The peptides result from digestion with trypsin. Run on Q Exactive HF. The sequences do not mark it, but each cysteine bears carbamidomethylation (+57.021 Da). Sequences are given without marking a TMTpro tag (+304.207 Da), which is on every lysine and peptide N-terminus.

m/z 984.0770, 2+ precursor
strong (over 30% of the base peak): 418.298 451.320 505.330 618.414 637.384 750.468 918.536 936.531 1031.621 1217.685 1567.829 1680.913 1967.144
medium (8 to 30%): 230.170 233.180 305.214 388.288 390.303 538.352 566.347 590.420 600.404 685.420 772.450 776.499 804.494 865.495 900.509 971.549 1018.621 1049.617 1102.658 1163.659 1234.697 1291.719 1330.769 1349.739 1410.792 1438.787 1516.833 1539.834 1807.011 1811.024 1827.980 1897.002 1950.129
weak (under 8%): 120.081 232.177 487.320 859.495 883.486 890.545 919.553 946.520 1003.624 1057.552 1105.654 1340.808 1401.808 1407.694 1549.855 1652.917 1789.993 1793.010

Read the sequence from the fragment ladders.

Given a precursor m/z of 984.0770 and a charge of 2+, the neutral mass equals 1966.139 Da.

y ladder, read from the C-terminal end, beginning with water plus a proton (19.018):
y1 451.320: +432.302 = K(+304.21)
y2 566.347: +115.027 = D
y3 637.384: +71.037 = A
y4 750.468: +113.084 = L/I
y5 865.495: +115.027 = D
y6 936.531: +71.036 = A
y7 1049.617: +113.086 = L/I
y8 1163.659: +114.042 = N
y9 1349.739: +186.080 = W
y11 1549.855: +200.116 = a mass that would fit L/I + S, or T + V
Step from the last y ion to MH+: 417.29 = L/I with the terminal +304.21

Stepping through the b ions from the N-terminus, beginning from a proton (1.007):
b1 418.298: +417.291 = L/I with the terminal +304.21
b2 505.330: +87.032 = S
b3 618.414: +113.084 = L/I
b4 804.494: +186.080 = W
b5 918.536: +114.042 = N
b6 1031.621: +113.085 = L/I
b7 1102.658: +71.037 = A
b8 1217.685: +115.027 = D
b9 1330.769: +113.084 = L/I
b10 1401.808: +71.039 = A
b11 1516.833: +115.025 = D
Subtracting water and the last b ion from MH+: 432.30 = K(+304.21)

Peptide matched to the spectrum: LSIWNIADIADK, computed mass 1966.138 Da. The mass differences alone cannot distinguish L from I.

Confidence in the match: near certain
Fragment matches:
mz,ion
451.320,y1
566.347,y2
637.384,y3
750.468,y4
865.495,y5
936.531,y6
1049.617,y7
1163.659,y8
1349.739,y9
1549.855,y11
418.298,b1
505.330,b2
618.414,b3
804.494,b4
918.536,b5
1031.621,b6
1102.658,b7
1217.685,b8
1330.769,b9
1401.808,b10
1516.833,b11
487.320,b2-H2O
600.404,b3-H2O
390.303,a1
590.420,a3
776.499,a4
890.545,a5
1003.624,a6
1967.144,parent
305.214,tag ion